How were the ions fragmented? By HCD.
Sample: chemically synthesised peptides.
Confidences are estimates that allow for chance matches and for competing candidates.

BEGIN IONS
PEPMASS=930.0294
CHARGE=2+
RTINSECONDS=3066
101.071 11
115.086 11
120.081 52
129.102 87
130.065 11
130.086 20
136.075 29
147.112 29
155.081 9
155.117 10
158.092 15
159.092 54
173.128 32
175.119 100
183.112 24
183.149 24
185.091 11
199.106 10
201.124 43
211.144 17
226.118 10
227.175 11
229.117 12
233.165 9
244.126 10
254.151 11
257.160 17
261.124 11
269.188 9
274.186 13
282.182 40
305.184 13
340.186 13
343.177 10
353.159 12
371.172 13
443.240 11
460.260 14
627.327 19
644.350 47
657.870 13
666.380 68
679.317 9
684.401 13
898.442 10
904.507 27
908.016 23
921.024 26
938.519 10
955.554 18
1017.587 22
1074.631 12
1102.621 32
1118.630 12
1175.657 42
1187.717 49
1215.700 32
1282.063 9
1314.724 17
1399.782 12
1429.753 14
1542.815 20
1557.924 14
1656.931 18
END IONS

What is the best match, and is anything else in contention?
VTVIDRGTLFLPSWVR [0.99]

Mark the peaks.
y1 (175.12) | y11^2+ (666.38) | W immonium (159.09) | F immonium (120.08) | a11 (1187.72) | y5 (644.35) | b2 (201.12) | y10 (1175.66) | b3-H2O (282.18) | b10 (1102.62) | a2 (173.13) | b11 (1215.70) | y7 (904.51) | precursor-H2O^2+ (921.02) | internal-LP-CO (183.15) | b2-H2O (183.11) | y8 (1017.59) | y13-NH3 (1542.82) | y5-NH3 (627.33) | b9 (955.55) | y2-NH3 (257.16) | y11-NH3 (1314.72) | internal-LP (211.14) | y1-NH3 (158.09) | y12-NH3 (1429.75) | y3 (460.26) | y11-NH3^2+ (657.87) | b6 (684.40) | internal-PSW (371.17) | y2 (274.19) | internal-PSW-H2O (353.16) | b13 (1399.78) | a10 (1074.63) | y9 (1118.63) | internal-ID (229.12) | internal-PS (185.09) | y3-NH3 (443.24) | b9-NH3 (938.52)

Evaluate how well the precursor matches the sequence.
By calculation the m/z is 930.0305, which means an error of -1.2 ppm.

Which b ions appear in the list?
b2, b6, b9, b10, b11 and b13.

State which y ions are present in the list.
y1, y2, y3, y5, y7, y8, y9, y10 and y11.